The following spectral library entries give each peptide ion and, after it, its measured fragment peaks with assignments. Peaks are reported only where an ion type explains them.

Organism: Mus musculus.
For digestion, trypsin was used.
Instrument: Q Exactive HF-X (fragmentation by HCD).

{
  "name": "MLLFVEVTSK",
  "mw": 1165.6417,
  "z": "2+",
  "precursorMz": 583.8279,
  "peakList": [[84.045,4,"imm. E-H2O"],[84.081,13,"imm. K-NH3"],[86.097,27,"imm. L/I"],[102.055,3,"imm. E"],[104.053,14,"imm. M"],[120.081,16,"imm. F"],[129.102,31,"y(1)-H2O"],[130.086,4,"y(1)-NH3"],[147.113,6,"y(1)"],[189.087,1,"internal-TS"],[199.180,4,"internal-LL-CO"],[201.123,3,"internal-VT"],[216.135,2,"y(2)-H2O"],[217.137,100,"a(2)"],[219.149,3,"internal-FV-CO"],[227.176,3,"internal-LL"],[229.117,5,"internal-VE"],[233.165,11,"internal-LF-CO"],[234.145,7,"y(2)"],[245.132,52,"b(2)"],[247.144,5,"internal-FV"],[261.160,8,"internal-LF"],[317.182,1,"y(3)-H2O"],[328.188,3,"internal-VEV"],[335.192,17,"y(3)"],[358.216,9,"b(3)"],[360.228,3,"internal-LFV"],[374.243,2,"internal-LLF"],[376.185,6,"internal-FVE"],[434.261,9,"y(4)"],[475.256,3,"internal-FVEV"],[489.273,5,"internal-LFVE"],[563.303,12,"y(5)"],[662.372,22,"y(6)"],[791.434,1,"y(7)-H2O"],[809.439,23,"y(7)"],[922.525,20,"y(8)"]]
}
Assignment confidence: confident, 99%

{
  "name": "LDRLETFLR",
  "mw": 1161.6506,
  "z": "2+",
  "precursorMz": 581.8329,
  "peakList": [[84.045,20,"imm. E-H2O"],[86.097,100,"imm. L/I"],[102.055,9,"imm. E"],[112.087,6,"imm. R-NH3"],[120.081,34,"imm. F"],[157.109,6,"y(1)-H2O"],[158.093,10,"y(1)-NH3"],[175.119,49,"y(1)"],[201.123,9,"a(2)"],[271.176,9,"y(2)-NH3"],[368.193,7,"b(3)-NH3"],[385.219,7,"b(3)"],[435.272,13,"y(3)"],[467.776,56,"y(7)++"],[536.323,12,"y(4)"],[572.826,8,"precursor-H2O++"],[627.344,7,"b(5)"],[665.361,10,"y(5)"],[728.392,6,"b(6)"],[875.456,11,"b(7)"],[960.549,7,"a(8)"],[988.541,8,"b(8)"],[1032.538,5,"y(8)-NH3"]]
}
Assignment confidence: confident, 99%

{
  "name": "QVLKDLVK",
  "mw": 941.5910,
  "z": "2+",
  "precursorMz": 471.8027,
  "peakList": [[72.081,13,"imm. V"],[84.045,12,"imm. Q-NH3"],[84.081,47,"imm. K-NH3"],[86.097,100,"imm. L/I"],[88.040,9,"imm. D"],[101.072,8,"a(1)"],[129.102,84,"y(1)-H2O"],[130.086,21,"y(1)-NH3"],[147.113,32,"y(1)"],[200.139,11,"a(2)"],[228.134,3,"b(2)"],[246.181,4,"y(2)"],[358.239,2,"y(6)++"],[359.263,3,"y(3)"],[456.279,3,"y(4)-H2O"],[462.798,18,"precursor-H2O++"],[463.293,20,"precursor-NH3++"],[567.317,3,"b(5)-NH3"],[602.383,3,"y(5)"],[680.392,2,"b(6)-NH3"],[715.466,4,"y(6)"]]
}
Assignment confidence: probable, 95%

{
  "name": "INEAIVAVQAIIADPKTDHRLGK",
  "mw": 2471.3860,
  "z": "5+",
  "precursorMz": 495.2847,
  "peakList": [[171.113,6,"internal-VA"],[172.107,4,"internal-QA-CO"],[185.128,9,"internal-AI"],[199.180,8,"internal-II-CO"],[200.103,5,"internal-QA"],[200.138,2,"a(2)"],[201.087,2,"internal-EA"],[211.108,4,"b(2)-NH3"],[226.155,11,"internal-PK"],[227.177,4,"internal-II"],[228.134,16,"b(2)"],[244.093,10,"internal-NE"],[284.198,2,"internal-AIV"],[297.120,3,"internal-NEA-H2O"],[298.212,4,"internal-AII"],[299.172,9,"internal-AVQ"],[300.154,6,"internal-IAD"],[305.692,22,"y(5)++"],[313.186,6,"internal-QAI"],[315.129,18,"internal-NEA"],[317.218,2,"y(3)"],[351.205,14,"y(9)+++"],[355.235,2,"internal-AIVA"],[357.176,9,"b(3)"],[370.207,4,"internal-AVQA"],[411.188,10,"b(4)-NH3"],[413.239,4,"internal-EAIV"],[413.727,5,"y(7)++"],[428.213,30,"b(4)"],[442.229,13,"internal-DPKT"],[450.920,6,"y(12)+++"],[473.320,3,"y(4)"],[477.776,8,"y(8)++"],[517.300,15,"y(9)-H2O++"],[524.269,3,"b(5)-NH3"],[526.304,100,"y(9)++"],[541.298,14,"b(5)"],[583.818,7,"y(10)++"],[610.381,27,"y(5)"],[619.335,33,"y(11)++"],[623.343,4,"b(6)-NH3"],[640.364,11,"b(6)"],[666.876,3,"y(12)-H2O++"],[667.376,3,"y(12)-H2O++ M+1"],[675.877,40,"y(12)++"],[694.377,4,"b(7)-NH3"],[711.402,12,"b(7)"],[725.404,6,"y(6)"],[732.421,14,"y(13)++"],[767.938,20,"y(14)++"],[808.444,3,"y(7)-H2O"],[823.453,8,"y(15)-NH3++"],[826.452,19,"y(7)"],[831.968,5,"y(15)++"],[923.498,2,"b(18)-NH3++"],[954.544,4,"y(8)"],[1051.599,16,"y(9)"],[1166.625,3,"y(10)"],[1237.658,3,"y(11)"]]
}
Assignment confidence: confident, 99%